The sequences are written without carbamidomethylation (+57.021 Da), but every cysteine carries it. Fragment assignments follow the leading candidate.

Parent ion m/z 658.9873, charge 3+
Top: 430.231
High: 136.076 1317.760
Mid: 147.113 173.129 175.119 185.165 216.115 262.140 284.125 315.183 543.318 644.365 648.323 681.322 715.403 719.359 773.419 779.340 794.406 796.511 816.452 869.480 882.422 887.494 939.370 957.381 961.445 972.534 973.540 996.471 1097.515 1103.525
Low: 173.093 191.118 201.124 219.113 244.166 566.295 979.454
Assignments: 147.113 = y1, 262.140 = y2, 284.125 = int(PAD), 430.231 = y4, 543.318 = y5, 644.365 = y6, 715.403 = y7, 816.452 = y8, 869.480 = y9-18, 887.494 = y9, 957.381 = b9-18
Possible identities:
  VDQEEDATSLATATIPADK, probability 90%
Cleavages seen: 8 of 18
Protein match: Lipoprotein (SRIMR7_24840, A0ABY3Z5Y1)

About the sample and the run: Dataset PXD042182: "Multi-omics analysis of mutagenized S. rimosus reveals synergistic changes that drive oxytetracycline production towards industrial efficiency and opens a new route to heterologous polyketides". The specimen is from Streptomyces rimosus subsp. rimosus. Recorded for this sample: material: cells. The peptides result from digestion with trypsin. Instrument of acquisition: Q Exactive HF. The peak lists were processed by MaxQuant, which moves fragments of known charge to their 1+ m/z.